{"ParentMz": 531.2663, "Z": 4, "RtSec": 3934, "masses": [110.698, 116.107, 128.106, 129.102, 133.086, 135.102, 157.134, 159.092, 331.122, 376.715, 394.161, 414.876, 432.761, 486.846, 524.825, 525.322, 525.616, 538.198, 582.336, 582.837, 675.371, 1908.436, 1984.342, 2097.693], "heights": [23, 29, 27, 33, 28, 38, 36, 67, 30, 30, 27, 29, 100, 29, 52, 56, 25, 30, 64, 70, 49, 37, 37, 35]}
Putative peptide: SGGEQAQDWDALPPK(+114.04)RPR - 90%
Calculated mass: 2121.0352 Da
Precursor mass error: +0.4 ppm
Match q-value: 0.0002
Organism: Homo sapiens
Annotated peaks: imm. W 159.092, b(4) 331.122, y(6)++ 432.761, y(8)++ 524.825, y(8)++ iso1 525.322, y(9)++ 582.336, y(9)++ iso1 582.837, y(10)++ 675.371

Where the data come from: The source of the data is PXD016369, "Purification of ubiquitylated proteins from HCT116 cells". Derived from Homo sapiens. Sample conditions: strain: HCT116; material: cells; health: colon carcinoma; treatment: untreated; dose: 0 M; time: 0 min; extract: di-Gly peptide enrichment of TUBE-captured ubiquitylated proteins. Peptides were generated by digestion with trypsin. Instrument: Q Exactive.